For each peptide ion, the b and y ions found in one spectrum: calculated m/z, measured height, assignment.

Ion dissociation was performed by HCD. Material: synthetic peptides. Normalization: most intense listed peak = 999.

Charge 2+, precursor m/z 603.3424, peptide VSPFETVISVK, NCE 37
147.113 (356) (y1); 187.108 (245) (b2); 246.181 (143) (y2); 333.213 (482) (y3); 446.297 (329) (y4);
510.292 (543) (y9 2+); 545.366 (157) (y5); 553.808 (25) (y10 2+); 646.413 (450) (y6); 661.319 (40) (b6);
775.456 (999) (y7); 922.524 (977) (y8); 1019.577 (267) (y9); 1106.609 (38) (y10)

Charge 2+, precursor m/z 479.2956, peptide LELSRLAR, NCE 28
175.119 (418) (y1); 243.134 (475) (b2); 246.156 (25) (y2); 258.174 (23) (y4 2+); 356.218 (23) (b3);
358.232 (999) (y6 2+); 359.240 (86) (y3); 422.754 (70) (y7 2+); 599.351 (32) (b5); 712.435 (36) (b6);
715.457 (30) (y6); 783.472 (386) (b7)

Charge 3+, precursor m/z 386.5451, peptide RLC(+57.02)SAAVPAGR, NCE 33
175.119 (498) (y1); 200.619 (286) (y4 2+); 215.615 (9) (b3 2+); 232.140 (139) (y2); 259.131 (12) (b4 2+);
270.192 (23) (b2); 294.650 (16) (b5 2+); 303.178 (217) (y3); 400.230 (999) (y4); 430.223 (32) (b3);
499.299 (29) (y5); 517.255 (105) (b4); 570.336 (61) (y6); 588.292 (297) (b5); 659.329 (543) (b6);
758.398 (35) (b7)

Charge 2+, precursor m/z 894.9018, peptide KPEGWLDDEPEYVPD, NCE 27
231.098 (999) (y2); 330.166 (54) (y3); 355.198 (9) (b3); 584.269 (22) (b10 2+); 598.298 (15) (b5);
648.791 (77) (b11 2+); 711.382 (15) (b6); 719.325 (13) (y6); 730.322 (106) (b12 2+); 779.857 (43) (b13 2+);
826.409 (26) (b7); 941.436 (38) (b8); 1070.479 (139) (b9); 1296.574 (119) (b11); 1459.638 (104) (b12);
1558.706 (336) (b13)

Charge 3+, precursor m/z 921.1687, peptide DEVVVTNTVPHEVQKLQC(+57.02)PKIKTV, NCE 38
110.071 (44) (imm. H); 219.134 (21) (y2); 245.077 (999) (b2); 343.234 (8) (y6 2+); 344.145 (554) (b3);
347.229 (53) (y3); 443.214 (119) (b4); 460.313 (12) (y4); 685.461 (57) (y6); 845.491 (23) (y7);
903.009 (58) (y15 2+); 952.543 (13) (y16 2+); 1086.634 (17) (y9); 1214.729 (12) (y10); 1342.787 (13) (y11)